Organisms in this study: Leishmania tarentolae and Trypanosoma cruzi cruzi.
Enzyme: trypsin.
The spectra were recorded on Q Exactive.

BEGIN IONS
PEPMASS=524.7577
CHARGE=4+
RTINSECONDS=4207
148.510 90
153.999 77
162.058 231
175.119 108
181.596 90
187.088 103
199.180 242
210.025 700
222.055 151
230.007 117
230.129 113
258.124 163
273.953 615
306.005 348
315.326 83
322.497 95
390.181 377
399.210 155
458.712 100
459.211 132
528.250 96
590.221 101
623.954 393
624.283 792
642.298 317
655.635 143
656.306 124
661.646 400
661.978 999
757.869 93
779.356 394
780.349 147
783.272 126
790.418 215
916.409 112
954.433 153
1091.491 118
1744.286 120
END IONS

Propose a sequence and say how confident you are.
* LLAREEGYTFHHNEHSR | confident, 99%

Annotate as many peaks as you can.
175.12 is y1, 199.18 is a2, 390.18 is y6 2+, 399.21 is y3, 458.71 is y7 2+, 528.25 is y4, 623.95 is y15 3+, 624.28 is y5-H2O, 642.30 is y5, 661.65 is y16 3+, 779.36 is y6, 916.41 is y7

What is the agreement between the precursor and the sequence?
Since the calculated m/z is 524.7569, the error works out to +1.6 ppm.

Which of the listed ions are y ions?
y1, y3, y4, y5, y6, y7, y15 and y16.

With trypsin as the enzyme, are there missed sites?
Yes; the enzyme missed 1, after R4.